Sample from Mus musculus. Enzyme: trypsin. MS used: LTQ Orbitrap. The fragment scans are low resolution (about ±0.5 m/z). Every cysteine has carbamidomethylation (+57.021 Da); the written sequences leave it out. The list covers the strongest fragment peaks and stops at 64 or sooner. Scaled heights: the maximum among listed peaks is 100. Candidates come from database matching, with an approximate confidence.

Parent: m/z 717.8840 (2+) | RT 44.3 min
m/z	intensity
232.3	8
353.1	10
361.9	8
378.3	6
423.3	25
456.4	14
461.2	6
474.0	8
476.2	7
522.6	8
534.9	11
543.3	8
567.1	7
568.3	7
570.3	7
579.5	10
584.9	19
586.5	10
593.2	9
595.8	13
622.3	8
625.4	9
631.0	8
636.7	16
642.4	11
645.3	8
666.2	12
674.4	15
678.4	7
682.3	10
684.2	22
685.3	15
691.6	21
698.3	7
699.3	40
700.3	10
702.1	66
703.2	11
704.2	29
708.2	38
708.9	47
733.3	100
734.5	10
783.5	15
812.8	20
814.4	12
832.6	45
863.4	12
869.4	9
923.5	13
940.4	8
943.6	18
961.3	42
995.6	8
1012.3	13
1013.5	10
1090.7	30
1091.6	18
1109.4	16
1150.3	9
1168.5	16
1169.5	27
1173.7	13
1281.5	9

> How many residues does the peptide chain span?
The peptide is 14 residues long.

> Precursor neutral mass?
1433.753 Da. Working: subtract the proton mass 1.00728 from the m/z, then multiply by 2.

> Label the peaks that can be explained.
y4 423.3
y5 +V 522.6
y7 +PN 733.3
y8 +V 832.6
y9 +E 961.3
y10 +E 1090.7
b3 +SGS 232.3
b5 +LE 474.0
b7 +EV 702.1
b10 +PNV 1012.3
b12 +GV 1168.5
b5-H2O 456.4
b7-H2O 684.2
b10-NH3 995.6
precursor-H2O++ 708.9
b7 iso1 703.2
b10 iso1 1013.5
y10 iso1 1091.6

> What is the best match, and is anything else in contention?
SGSLEEVPNVGVNK[+6.0201]
Confidence: almost certain
Close rivals: none

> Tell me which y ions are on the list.
y4, y5, y7, y8, y9 and y10.